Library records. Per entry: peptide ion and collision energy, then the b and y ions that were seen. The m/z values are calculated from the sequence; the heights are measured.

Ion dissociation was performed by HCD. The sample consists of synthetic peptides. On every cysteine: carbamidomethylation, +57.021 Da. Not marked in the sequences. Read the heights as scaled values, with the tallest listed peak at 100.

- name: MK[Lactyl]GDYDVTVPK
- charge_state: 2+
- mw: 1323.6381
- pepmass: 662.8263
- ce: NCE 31
    ProductMz    norm. int.    annotation
=========================================
      147.113            19            y1
      244.166           100            y2
      332.164            30            b2
      343.234            11            y3
      389.185             6            b3
      391.655             1          b6++
      444.282            10            y4
      491.713             1          b8++
      504.212             7            b4
      543.350             7            y5
      597.306             6         y10++
      658.377             6            y6
      667.276             2            b5
      782.303             6            b6
      821.440             7            y7
      881.371             3            b7
      936.467             4            y8
      982.419             2            b8
      993.489            46            y9
     1081.487             1            b9
     1193.605             6           y10

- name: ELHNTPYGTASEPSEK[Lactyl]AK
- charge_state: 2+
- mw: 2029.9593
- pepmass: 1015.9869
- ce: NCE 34
    ProductMz    norm. int.    annotation
=========================================
      218.150            14            y2
      380.193            58            b3
      418.266            32            y3
      494.236            30            b4
      595.283            27            b5
      731.393           100            y6
      894.924            12         y16++
      947.468            20            y8
      951.466            23         y17++
     1018.505            15            y9
     1176.574            22           y11
     1339.638            14           y12
     1436.690            75           y13
     1537.738            15           y14

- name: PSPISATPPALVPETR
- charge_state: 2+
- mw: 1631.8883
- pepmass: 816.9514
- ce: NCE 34
    ProductMz    norm. int.    annotation
=========================================
      175.119            27            y1
      185.092             8            b2
      276.167             9            y2
      282.145             4            b3
      395.229             6            b4
      482.261             2            b5
      490.282            13          y9++
      502.262            15            y4
      553.298             3            b6
      601.330             4            y5
      654.346             4            b7
      882.504            12            y8
      979.557           100            y9
     1080.605            20           y10
     1151.642            12           y11
     1238.674            28           y12
     1351.758             3           y13
     1448.811             5           y14

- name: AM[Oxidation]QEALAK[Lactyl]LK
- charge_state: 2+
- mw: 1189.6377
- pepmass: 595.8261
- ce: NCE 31
    ProductMz    norm. int.    annotation
=========================================
      147.113            80            y1
      219.080            53            b2
      260.197            34            y2
      347.138            25            b3
      358.239             6          y6++
      460.313            43            y3
      466.231             8          b8++
      476.181            20            b4
      486.790             3          y8++
      531.350            71            y4
      547.218             3            b5
      560.308            24          y9++
      644.434            25            y5
      660.302             4            b6
      715.471            63            y6
      844.514            74            y7
      931.455             8            b8
      972.572           100            y8

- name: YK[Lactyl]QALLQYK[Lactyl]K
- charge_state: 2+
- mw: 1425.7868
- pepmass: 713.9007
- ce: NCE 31
    ProductMz    norm. int.    annotation
=========================================
      147.113            47            y1
      347.229            39            y2
      364.187           100            b2
      459.258             1          b7++
      492.245            26            b3
      510.292            31            y3
      563.282            19            b4
      632.369             6          y9++
      638.351            37            y4
      676.366             5            b5
      751.435            40            y5
      789.451             3            b6
      864.519            23            y6
      917.509             3            b7
      935.556            37            y7
     1063.615            51            y8
     1080.572             5            b8
     1263.731             1            y9

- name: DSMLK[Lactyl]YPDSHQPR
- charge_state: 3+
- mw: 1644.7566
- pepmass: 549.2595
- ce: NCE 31
    ProductMz    norm. int.    annotation
=========================================
      175.119           100            y1
      203.066            31            b2
      269.148             7          y4++
      272.172            36            y2
      312.664            13          y5++
      324.157            10          b5++
      370.178             8          y6++
      400.230            25            y3
      418.704            80          y7++
      447.191             7            b4
      500.236            90          y8++
      600.294            39          y9++
      656.836            13         y10++
      722.356             5         y11++
      736.330            17         b12++
      739.348            15            y6
      810.370             1            b6
      836.401            92            y7
      999.464            37            y8
     1022.450             2            b8
     1199.580            10            y9

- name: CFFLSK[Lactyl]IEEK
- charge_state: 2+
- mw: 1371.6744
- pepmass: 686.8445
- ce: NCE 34
    ProductMz    norm. int.    annotation
=========================================
      147.113            33            y1
      276.155            23            y2
      405.198            33            y3
      518.282            39            y4
      718.398            25            y5
      805.430           100            y6
      918.514            71            y7
     1065.583            99            y8
     1097.534            12            b8
     1212.651            11            y9

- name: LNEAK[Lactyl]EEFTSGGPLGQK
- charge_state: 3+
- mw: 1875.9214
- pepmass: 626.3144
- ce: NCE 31
    ProductMz    norm. int.    annotation
=========================================
      138.089             2          y2++
      147.113           100            y1
      228.134            68            b2
      271.668             6          y5++
      275.171            10            y2
      300.179            11          y6++
      314.669             2          b5++
      328.690             1          y7++
      332.193            54            y3
      357.177            65            b3
      372.206             9          y8++
      379.190             1          b6++
      422.730             6          y9++
      428.214             8            b4
      496.264            12         y10++
      517.245             1          b8++
      542.330            37            y5
      567.769             4          b9++
      599.351            55            y6
      625.307             1         y12++
      628.330             6            b5
      639.796             4         b11++
      656.373            91            y7
      743.405            89            y8
      757.373            17            b6
      844.452            39            y9
      882.426             3         y16++
      886.415            26            b7
      991.521            12           y10
     1249.606             2           y12

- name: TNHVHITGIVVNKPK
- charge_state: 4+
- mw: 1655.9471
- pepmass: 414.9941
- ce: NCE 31
    ProductMz    norm. int.    annotation
=========================================
      147.113            80            y1
      216.098             8            b2
      243.655             2          y4++
      244.166           100            y2
      295.146            24          b5++
      353.157             9            b3
      358.201             7        b10+++
      372.261            18            y3
      402.212             7          b7++
      430.722            77          b8++
      452.225            20            b4
      478.300             9          y9++
      481.293             8        y13+++
      486.303            53            y4
      487.264            58          b9++
      536.799            14         b10++
      585.372            40            y5
      589.284            16            b5
      684.440            14            y6
      702.368             1            b6
      721.436             3         y13++
      860.437             8            b8
      973.521            14            b9

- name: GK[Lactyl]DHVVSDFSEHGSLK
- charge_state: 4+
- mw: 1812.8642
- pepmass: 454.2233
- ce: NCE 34
    ProductMz    norm. int.    annotation
=========================================
      147.113            71            y1
      255.619            11          b4++
      258.145            19            b2
      260.197            18            y2
      271.158            16          y5++
      305.153             8          b5++
      347.229            15            y3
      353.170             7         b9+++
      373.172            20            b3
      379.196            14          y7++
      404.250            44            y4
      452.730            44          y8++
      455.717             3          b8++
      481.241             5        y13+++
      510.231           100            b4
      541.309            55            y5
      553.759            33         y10++
      603.293             8         y11++
      609.299            44            b5
      670.352            22            y6
      708.367            13            b6
      721.357             5         y13++
      734.329             4         b13++
      757.384            66            y7
      795.400             3            b7
      904.452            27            y8
      910.427            14            b8
     1019.479            15            y9
     1057.495             4            b9
     1106.511            28           y10

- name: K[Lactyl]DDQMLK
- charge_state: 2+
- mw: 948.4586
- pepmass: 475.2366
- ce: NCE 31
    ProductMz    norm. int.    annotation
=========================================
      147.113           100            y1
      260.197            36            y2
      280.122             2          b4++
      316.150            22            b2
      391.237            17            y3
      402.184             1          b6++
      431.177            17            b3
      519.296            11            y4
      559.236            25            b4
      634.323            43            y5
      690.276            17            b5
      749.350            72            y6
      803.360             2            b6

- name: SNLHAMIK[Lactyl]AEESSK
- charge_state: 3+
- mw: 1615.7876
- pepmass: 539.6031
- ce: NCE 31
    ProductMz    norm. int.    annotation
=========================================
      147.113            25            y1
      202.082             6            b2
      234.145            12            y2
      315.166             1            b3
      321.177            19            y3
      384.197             1          b7++
      425.711            16          y7++
      450.219            18            y4
      452.225            12            b4
      482.253            15          y8++
      523.262            34            b5
      579.262            35            y5
      584.295             1         b10++
      650.299           100            y6
      651.822             3         y11++
      654.303            63            b6
      708.364             4         y12++
      735.848             1         b13++
      765.385             4         y13++
      767.387            34            b7
      850.415            36            y7
      963.499             3            y8
      967.503             5            b8
     1094.540             2            y9
     1165.577             1           y10

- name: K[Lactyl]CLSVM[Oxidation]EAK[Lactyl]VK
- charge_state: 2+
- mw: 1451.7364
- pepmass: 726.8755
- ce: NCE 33
    ProductMz    norm. int.    annotation
=========================================
      147.113            34            y1
      246.181            19            y2
      446.297            24            y3
      517.334            25            y4
      646.377            23            y5
      793.412            41            y6
      892.481            31            y7
      979.513           100            y8
     1092.597            83            y9

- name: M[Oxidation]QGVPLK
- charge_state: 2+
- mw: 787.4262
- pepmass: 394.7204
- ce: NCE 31
    ProductMz    norm. int.    annotation
=========================================
      147.113            75            y1
      260.197            10            y2
      276.101            18            b2
      321.203             1          y6++
      333.123            16            b3
      357.250           100            y3
      432.191            26            b4
      456.318             9            y4
      513.340            48            y5
      529.244             5            b5
      641.398             8            y6
      642.328             4            b6